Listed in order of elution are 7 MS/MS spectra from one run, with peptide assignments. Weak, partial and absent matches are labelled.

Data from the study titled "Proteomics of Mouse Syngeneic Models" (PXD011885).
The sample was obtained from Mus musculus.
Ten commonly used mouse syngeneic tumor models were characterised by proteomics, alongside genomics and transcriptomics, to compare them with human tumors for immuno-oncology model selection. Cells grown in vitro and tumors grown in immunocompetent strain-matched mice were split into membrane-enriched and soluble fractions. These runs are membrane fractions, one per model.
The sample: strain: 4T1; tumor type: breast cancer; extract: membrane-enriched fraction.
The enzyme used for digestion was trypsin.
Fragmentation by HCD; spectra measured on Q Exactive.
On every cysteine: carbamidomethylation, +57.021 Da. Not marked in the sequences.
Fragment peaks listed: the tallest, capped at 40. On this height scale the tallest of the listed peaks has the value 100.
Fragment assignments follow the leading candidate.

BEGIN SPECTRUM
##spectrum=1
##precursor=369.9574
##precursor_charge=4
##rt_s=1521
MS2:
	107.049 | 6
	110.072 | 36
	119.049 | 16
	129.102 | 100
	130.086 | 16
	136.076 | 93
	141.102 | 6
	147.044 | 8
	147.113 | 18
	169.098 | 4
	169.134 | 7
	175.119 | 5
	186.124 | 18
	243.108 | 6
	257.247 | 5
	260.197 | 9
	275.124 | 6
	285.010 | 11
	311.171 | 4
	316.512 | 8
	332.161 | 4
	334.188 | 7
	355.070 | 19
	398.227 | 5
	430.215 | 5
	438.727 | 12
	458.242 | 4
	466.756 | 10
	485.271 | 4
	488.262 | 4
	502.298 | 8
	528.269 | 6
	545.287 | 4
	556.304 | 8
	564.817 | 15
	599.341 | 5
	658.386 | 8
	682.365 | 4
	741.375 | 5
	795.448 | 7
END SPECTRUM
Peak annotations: y1 at 147.113, y2 at 260.197, y4 at 502.298, y6 at 658.386, y7 at 795.448, y7++ at 398.227, y8++ at 466.756, y10++ at 564.817, b6 at 682.365, b8++ at 438.727, b9++ at 488.262, b10++ at 545.287, y1-H2O at 129.102, y1-NH3 at 130.086, y4-NH3 at 485.271, y8-NH3++ at 458.242, y10-NH3++ at 556.304, b3-NH3 at 332.161, b8-NH3++ at 430.215, GK internal at 186.124, NQ internal at 243.108, HH internal at 275.124, PVH internal at 334.188, PVHHG internal at 528.269, Imm-H at 110.072, Imm-Y at 136.076
Rank 1: YGKPVHHGVNQLK
Assignment confidence: firm
Share of listed intensity explained: 79%
Order taken from the database: Y1-K3, P4-V5

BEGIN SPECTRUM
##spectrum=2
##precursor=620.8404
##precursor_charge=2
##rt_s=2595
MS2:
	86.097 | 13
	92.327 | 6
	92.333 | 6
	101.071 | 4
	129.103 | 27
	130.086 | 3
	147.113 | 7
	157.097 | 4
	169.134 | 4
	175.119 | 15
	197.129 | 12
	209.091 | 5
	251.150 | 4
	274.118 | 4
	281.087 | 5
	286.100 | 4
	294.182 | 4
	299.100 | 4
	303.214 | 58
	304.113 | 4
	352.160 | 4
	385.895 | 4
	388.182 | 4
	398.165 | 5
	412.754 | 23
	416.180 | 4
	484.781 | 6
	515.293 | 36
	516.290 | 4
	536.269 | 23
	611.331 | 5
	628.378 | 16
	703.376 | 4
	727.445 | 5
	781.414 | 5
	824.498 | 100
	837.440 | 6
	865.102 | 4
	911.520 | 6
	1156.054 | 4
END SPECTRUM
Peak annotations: y1 at 175.119, y2 at 303.214, y4 at 515.293, y5 at 628.378, y6 at 727.445, y7 at 824.498, y7++ at 412.754, y9++ at 484.781, b2 at 157.097, b5 at 416.180, b5-H2O at 398.165, a2 at 129.103, a5 at 388.182, p-H2O++ at 611.331, PV-CO internal at 169.134, PV internal at 197.129, Imm-L/I at 86.097
Rank 1: VGDGSPVLPDKR picked at isotope +1
Assignment confidence: firm
Share of listed intensity explained: 73%
Order taken from the database: V1-G2, G4-S5, P9-D10

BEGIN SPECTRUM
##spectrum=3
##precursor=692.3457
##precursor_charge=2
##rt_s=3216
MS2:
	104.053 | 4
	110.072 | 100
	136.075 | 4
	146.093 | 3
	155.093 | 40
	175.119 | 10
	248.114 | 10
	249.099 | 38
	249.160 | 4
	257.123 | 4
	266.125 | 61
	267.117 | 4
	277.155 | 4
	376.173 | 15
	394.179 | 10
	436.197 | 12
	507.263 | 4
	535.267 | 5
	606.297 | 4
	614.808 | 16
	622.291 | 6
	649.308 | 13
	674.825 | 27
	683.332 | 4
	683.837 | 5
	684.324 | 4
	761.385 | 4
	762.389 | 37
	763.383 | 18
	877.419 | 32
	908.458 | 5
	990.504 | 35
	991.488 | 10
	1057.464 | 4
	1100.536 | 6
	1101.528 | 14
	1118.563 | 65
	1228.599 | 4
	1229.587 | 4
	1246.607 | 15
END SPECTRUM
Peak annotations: y1 at 175.119, y3 at 436.197, y4 at 535.267, y5 at 649.308, y6 at 762.389, y7 at 877.419, y8 at 990.504, y9 at 1118.563, y10 at 1246.607, b2 at 266.125, b3 at 394.179, b4 at 507.263, b5 at 622.291, y9-NH3 at 1101.528, y10-H2O at 1228.599, y10-NH3 at 1229.587, y10-H2O++ at 614.808, b2-H2O at 248.114, b2-NH3 at 249.099, b3-H2O at 376.173, p-H2O++ at 683.332, p-NH3++ at 683.837, QQ internal at 257.123, Imm-H at 110.072
Rank 1: HQQIDLNVTCR
Assignment confidence: firm
Share of listed intensity explained: 78%
Order taken from the database: T9-C10

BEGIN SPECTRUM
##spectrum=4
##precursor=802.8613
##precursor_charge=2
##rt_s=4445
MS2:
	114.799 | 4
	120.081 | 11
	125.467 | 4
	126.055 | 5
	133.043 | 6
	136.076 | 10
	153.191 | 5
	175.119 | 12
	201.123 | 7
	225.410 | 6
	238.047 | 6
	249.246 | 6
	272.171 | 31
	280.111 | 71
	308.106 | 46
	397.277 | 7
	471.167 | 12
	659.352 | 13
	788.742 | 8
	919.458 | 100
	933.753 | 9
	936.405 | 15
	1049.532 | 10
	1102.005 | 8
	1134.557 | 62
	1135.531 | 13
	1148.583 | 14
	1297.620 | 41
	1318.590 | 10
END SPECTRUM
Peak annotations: y1 at 175.119, y6 at 659.352, y8 at 919.458, y11 at 1134.557, y12 at 1297.620, b2 at 308.106, b3 at 471.167, a1 at 133.043, a2 at 280.111, Imm-F at 120.081, Imm-Y at 136.076
Rank 1: CFYGGTPYGGQIER
Assignment confidence: good
Share of listed intensity explained: 70%
Order taken from the database: C1-F2, G4-T6, P7-Y8, G9-E13

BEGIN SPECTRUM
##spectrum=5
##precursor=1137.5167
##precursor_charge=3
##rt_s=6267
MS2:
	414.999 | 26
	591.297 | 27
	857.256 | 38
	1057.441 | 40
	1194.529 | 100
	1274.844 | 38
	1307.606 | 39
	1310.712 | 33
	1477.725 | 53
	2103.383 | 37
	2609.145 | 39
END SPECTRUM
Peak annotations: y5 at 591.297, y10 at 1194.529, y11 at 1307.606, y13 at 1477.725, b12-H2O at 1057.441
Rank 1: ETGGTEGTGDAVLGEN(deam)VSEEGLLSQECVSEVEK
Assignment confidence: tentative
Also possible: ETGGTEGTGDAVLGENVSEEGLLSQECVSEVEK picked at isotope +1 (speculative)

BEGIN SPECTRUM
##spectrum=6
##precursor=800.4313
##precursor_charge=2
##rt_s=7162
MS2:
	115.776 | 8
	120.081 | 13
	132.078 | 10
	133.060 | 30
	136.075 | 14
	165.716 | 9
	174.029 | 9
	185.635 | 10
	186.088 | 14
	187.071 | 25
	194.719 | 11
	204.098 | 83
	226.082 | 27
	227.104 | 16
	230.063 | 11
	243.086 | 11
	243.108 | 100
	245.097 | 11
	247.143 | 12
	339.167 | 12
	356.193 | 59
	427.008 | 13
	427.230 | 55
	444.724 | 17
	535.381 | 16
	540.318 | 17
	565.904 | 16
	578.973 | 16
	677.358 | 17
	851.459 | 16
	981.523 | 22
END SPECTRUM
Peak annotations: y1 at 133.060, y2 at 204.098, b2 at 243.108, b3 at 356.193, b4 at 427.230, b5 at 540.318, y2-H2O at 186.088, y2-NH3 at 187.071, b2-NH3 at 226.082, b3-NH3 at 339.167, b9-H2O at 981.523
Rank 1: NQLALATWTIQGVAN
Assignment confidence: good
Share of listed intensity explained: 63%
Order taken from the database: N1-Q2, A6-V13

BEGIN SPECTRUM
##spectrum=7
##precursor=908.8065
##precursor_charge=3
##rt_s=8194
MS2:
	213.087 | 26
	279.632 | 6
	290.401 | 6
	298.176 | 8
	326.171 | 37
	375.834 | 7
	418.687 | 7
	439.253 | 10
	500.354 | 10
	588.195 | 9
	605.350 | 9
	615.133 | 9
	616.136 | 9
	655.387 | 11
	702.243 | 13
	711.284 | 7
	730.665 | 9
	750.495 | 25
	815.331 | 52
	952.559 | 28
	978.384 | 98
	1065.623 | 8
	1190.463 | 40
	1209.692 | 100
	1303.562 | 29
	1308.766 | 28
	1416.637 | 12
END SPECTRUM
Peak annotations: y4 at 500.354, y6 at 750.495, y8 at 952.559, y9 at 1065.623, y11 at 1209.692, y11++ at 605.350, y12 at 1308.766, b5 at 588.195, b6 at 702.243, b7 at 815.331, b8 at 978.384, b10 at 1190.463, b11 at 1303.562, b12 at 1416.637, PD internal at 213.087, PDL internal at 326.171, PDLL internal at 439.253
Rank 1: M(ox)DVDE(-h2o)NLYPDLLVGSLSDHIVLLR
Assignment confidence: speculative
Also possible: M(ox)D(-h2o)VDENLYPDLLVGSLSDHIVLLR (speculative); M(ox)DVD(-h2o)ENLYPDLLVGSLSDHIVLLR (speculative)